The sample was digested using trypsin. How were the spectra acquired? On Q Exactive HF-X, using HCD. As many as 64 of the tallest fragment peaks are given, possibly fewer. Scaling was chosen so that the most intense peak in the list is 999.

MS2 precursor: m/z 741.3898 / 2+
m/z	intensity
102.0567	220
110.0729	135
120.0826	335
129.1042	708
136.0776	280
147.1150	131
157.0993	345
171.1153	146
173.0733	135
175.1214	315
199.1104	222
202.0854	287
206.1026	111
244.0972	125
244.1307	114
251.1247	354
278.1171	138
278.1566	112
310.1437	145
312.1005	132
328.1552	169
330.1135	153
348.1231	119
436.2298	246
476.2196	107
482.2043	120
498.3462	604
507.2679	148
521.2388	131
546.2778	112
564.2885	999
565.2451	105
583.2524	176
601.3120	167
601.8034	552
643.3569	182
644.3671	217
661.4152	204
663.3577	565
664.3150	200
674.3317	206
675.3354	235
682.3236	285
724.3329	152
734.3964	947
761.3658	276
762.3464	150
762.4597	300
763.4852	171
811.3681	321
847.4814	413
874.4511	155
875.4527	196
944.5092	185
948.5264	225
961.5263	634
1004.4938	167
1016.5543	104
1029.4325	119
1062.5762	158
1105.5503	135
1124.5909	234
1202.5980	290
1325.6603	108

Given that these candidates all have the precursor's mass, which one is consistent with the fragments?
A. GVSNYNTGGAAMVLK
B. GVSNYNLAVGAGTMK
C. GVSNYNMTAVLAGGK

Select B (GVSNYNLAVGAGTMK).

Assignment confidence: high, 90%
Matched peaks: 564.29 -> y6+ | 734.40 -> y8+ | 129.10 -> a2+ | 961.53 -> y10+ | 663.36 -> y7+ | 847.48 -> y9+ | 157.10 -> b2+ | 136.08 -> Y immonium | 436.23 -> y4+ | 1124.59 -> y11+ | 507.27 -> y5+ | 147.12 -> y1+ | 521.24 -> b5+ | 244.13 -> b3+ | 546.28 -> y6-H2O+ | 278.16 -> y2+ | 1325.66 -> y13+